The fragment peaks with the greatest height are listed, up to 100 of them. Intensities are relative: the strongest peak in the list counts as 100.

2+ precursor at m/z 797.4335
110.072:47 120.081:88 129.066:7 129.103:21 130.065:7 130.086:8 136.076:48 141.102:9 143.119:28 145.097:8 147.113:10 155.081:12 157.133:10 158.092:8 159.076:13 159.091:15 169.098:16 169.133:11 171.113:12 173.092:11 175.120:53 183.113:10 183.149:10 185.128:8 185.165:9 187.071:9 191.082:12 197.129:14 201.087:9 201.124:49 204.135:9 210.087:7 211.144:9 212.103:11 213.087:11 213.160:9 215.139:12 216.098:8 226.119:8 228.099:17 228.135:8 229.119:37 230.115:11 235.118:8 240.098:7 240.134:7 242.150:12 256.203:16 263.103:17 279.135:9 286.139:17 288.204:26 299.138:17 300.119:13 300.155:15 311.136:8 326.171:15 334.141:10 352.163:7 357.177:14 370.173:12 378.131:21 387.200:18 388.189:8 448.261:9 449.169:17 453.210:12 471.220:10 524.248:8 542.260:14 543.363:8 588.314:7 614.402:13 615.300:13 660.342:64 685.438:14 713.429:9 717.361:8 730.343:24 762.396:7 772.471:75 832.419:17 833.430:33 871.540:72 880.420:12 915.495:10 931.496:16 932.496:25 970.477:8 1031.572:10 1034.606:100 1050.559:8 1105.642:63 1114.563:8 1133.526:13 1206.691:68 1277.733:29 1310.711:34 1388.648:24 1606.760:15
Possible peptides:
  GTSAATAYVSAAAALLR	high
PTMs: none; Backbone bonds with an ion: 12 of 16; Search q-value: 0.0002; Source protein: Thermophilic serine proteinase (SRIMR7_15125, A0ABY3Z4W2); Species: Streptomyces rimosus; Precursor neutral mass: 1592.852 Da; Order not fixed by the main ion series: G1-T2, S3-A4, A13-L15
Identified fragments:
| m/z | ion |
|---|---|
| 1034.606 | y_10 |
| 772.471 | y_8 |
| 871.540 | y_9 |
| 1206.691 | y_12 |
| 1105.642 | y_11 |
| 175.120 | y_1 |
| 136.076 | Y immonium |
| 1277.733 | y_13 |
| 288.204 | y_2 |
| 228.099 | b_3-H2O |
| 299.138 | b_4-H2O |
| 685.438 | y_7 |
| 542.260 | b_7-H2O |
| 159.076 | b_2 |
| 614.402 | y_6 |
| 370.173 | b_5-H2O |
| 230.115 | SAA internal |
| 212.103 | SAA-H2O internal |
| 471.220 | b_6-H2O |
| 543.363 | y_5 |
| 158.092 | y_1-NH3 |
| 388.189 | b_5 |

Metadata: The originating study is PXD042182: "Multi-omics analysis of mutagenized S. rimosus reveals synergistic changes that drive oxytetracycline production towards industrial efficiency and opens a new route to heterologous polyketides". Origin (species): Streptomyces rimosus subsp. rimosus. Recorded for this sample: material: cells. The digest was prepared with trypsin. Mass spectrometer: Q Exactive HF. Processing: isotope clusters collapsed and converted to charge 1; other peaks left as measured.